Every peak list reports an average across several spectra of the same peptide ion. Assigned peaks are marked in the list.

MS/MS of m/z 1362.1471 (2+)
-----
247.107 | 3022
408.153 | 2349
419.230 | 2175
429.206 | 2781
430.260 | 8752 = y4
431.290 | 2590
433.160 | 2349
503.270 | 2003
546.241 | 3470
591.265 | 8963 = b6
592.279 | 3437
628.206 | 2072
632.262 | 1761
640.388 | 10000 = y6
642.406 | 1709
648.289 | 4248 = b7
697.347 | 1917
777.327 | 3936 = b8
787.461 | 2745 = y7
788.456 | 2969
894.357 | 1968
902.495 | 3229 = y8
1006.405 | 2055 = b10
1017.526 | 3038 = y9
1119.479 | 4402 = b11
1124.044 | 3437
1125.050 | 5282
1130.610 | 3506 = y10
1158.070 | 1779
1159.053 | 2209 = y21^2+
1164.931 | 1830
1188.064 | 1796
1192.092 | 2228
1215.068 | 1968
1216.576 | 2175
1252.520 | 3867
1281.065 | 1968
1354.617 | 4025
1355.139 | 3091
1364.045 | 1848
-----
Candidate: DYAGAIGEDNIMNTQLDDFPLPSVK
Confidence: high
Runners-up: nothing close
Mods: none; Chemical formula: C119H183N29O42S; Monoisotopic mass: 2722.2796 Da; Intensity explained: 44%

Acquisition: The sample was taken from Zea mays. These are CID spectra.